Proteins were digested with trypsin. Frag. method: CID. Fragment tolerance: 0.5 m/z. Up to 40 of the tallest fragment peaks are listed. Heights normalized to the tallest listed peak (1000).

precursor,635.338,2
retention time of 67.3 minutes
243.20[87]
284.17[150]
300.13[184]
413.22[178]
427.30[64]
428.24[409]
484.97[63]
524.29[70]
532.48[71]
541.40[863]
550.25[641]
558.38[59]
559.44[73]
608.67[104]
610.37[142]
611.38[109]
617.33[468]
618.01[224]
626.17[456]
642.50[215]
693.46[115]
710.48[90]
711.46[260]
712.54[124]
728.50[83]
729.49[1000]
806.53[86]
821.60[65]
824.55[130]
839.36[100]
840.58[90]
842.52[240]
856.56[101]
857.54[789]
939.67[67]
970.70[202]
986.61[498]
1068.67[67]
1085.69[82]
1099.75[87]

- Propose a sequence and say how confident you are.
  - GLLEQSTLQDR(+10) (confidence 0.99)

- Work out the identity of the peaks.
  m/z 729.49: y6
m/z 541.40: y4 or b5
m/z 857.54: y7
m/z 550.25: y9++
m/z 986.61: y8
m/z 626.17: p-H2O++
m/z 428.24: y3
m/z 711.46: b7-H2O or y6-H2O
m/z 842.52: b8
m/z 642.50: y5
m/z 970.70: b9
m/z 300.13: y2
m/z 413.22: b4
m/z 284.17: b3
m/z 610.37: b6-H2O
m/z 824.55: b8-H2O
m/z 1099.75: y9
m/z 1085.69: b10
m/z 1068.67: b10-NH3
m/z 484.97: y8-H2O++

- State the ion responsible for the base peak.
  The signal at m/z 729.49 corresponds to y6, namely the last 6 residues (STLQDR), charge 1+.

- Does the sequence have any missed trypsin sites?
  Count: 0.

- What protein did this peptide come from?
  Uncharacterized protein (NWMN_1606, A0A0H3KH13), residues 47 to 57.